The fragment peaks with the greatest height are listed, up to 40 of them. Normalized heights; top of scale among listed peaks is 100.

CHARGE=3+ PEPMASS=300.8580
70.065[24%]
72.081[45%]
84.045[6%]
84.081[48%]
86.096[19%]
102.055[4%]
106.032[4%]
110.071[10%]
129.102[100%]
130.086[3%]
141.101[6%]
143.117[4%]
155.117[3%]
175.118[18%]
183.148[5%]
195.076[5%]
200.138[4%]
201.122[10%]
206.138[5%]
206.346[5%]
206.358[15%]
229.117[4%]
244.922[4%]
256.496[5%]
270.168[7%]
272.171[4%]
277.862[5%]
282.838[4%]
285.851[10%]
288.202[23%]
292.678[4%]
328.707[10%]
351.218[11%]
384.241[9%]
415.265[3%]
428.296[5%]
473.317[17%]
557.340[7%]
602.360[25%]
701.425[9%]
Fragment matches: immonium V (72.081); immonium E-H2O (84.045); immonium K-NH3 (84.081); immonium L/I (86.096); immonium E (102.055); b3-H2O(2+) (141.101); y1 (175.118); b2 (200.138); y2 (288.202); y4-H2O(2+) (292.678); y5(2+) (351.218); y6(2+) (415.265); y3 (473.317); y4 (602.360); y5 (701.425)
Ranking:
  AKVEK[+57.0215]LR | highly likely
Molecular formula: C39H73N13O11; Calculated mass: 899.5553 Da; Intensity explained: 48%; Bond coverage: 6 of 6; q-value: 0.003; Order not shown by the fragments: none

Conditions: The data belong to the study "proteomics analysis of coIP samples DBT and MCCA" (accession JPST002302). The sample derives from Mus musculus. Conditions of this sample: genotype: wild type; treatment: anti-DBT antibody pull-down. The sample was digested using trypsin. Acquisition: HCD on Q Exactive.